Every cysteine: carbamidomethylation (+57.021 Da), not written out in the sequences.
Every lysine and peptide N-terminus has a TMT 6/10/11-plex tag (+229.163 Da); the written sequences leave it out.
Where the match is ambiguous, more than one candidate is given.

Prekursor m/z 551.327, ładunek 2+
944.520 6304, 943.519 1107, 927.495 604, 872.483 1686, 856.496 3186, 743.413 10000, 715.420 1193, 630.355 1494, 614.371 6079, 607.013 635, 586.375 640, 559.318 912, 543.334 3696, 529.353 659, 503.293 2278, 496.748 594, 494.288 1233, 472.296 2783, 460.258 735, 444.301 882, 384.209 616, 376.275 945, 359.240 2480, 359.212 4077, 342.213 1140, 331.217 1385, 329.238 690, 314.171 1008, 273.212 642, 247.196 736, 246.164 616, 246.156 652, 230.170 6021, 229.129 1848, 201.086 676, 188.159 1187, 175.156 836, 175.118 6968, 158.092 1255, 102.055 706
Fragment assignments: immonium E = 102.055, y1-NH3 = 158.092, y1 = 175.118, internal-AE = 201.086, y2-NH3 = 229.129, cleaved tag = 230.170, y2 = 246.156, internal-AEL = 314.171, a1 = 331.217, y3-NH3 = 342.213, b1 = 359.212, y3 = 359.240, a2 = 444.301, b2 = 472.296, b3 = 543.334, y5 = 559.318, a4 = 586.375, b4 = 614.371, y6 = 630.355, a5 = 715.420, b5 = 743.413, b6 = 856.496
Peptide call: ELAAELAR
Estimated probability: 0.99
Runners-up: -
PTMs: only the fixed ones
Elemental formula: C45[13C]4H85N12[15N]O15
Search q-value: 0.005
Source protein: Mitogen-activated protein kinase kinase kinase 5 (Map3k5, O35099)
Order taken from the database: none

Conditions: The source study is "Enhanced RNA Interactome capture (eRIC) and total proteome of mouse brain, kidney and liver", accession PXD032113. Derived from Mus musculus. Organ cryosections UV-crosslinked (254 nm) or not, lysed, poly(A) RNPs captured on LNA2.T beads and RNase-eluted; SP3 digestion, TMT10plex labelling, high-pH fractionation; nano-LC C18 on Orbitrap Fusion Lumos, positive DDA. Sample details: strain: C57BL/6J; genotype: wild type. Proteolysis was carried out with trypsin. MS instrument: Orbitrap Fusion Lumos.